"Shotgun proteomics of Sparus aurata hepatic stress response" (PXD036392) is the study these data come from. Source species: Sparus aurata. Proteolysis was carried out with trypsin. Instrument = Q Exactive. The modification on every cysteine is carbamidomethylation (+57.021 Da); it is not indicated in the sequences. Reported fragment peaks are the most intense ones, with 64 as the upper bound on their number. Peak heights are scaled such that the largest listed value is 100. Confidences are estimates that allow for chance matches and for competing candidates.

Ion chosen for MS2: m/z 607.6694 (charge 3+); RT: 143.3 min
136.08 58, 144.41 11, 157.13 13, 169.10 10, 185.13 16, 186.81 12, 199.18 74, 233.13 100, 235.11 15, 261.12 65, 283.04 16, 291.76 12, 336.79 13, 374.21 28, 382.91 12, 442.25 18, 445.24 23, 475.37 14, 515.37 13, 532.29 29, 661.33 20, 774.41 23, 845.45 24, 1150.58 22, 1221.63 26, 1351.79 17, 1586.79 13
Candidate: LIPYLAAAYALEHFTK (confidence 90%)
Molecular formula: C89H133N19O22
Precursor mass error: -0.5 ppm
Bonds covered: 6 of 15
Observed mass: 1819.986 Da
Annotation: 199.18 is a2; 136.08 is imm. Y; 532.29 is y4; 374.21 is IPY internal; 1221.63 is y11; 845.45 is y7; 774.41 is y6; 445.24 is PYLA internal; 1150.58 is y10; 661.33 is y5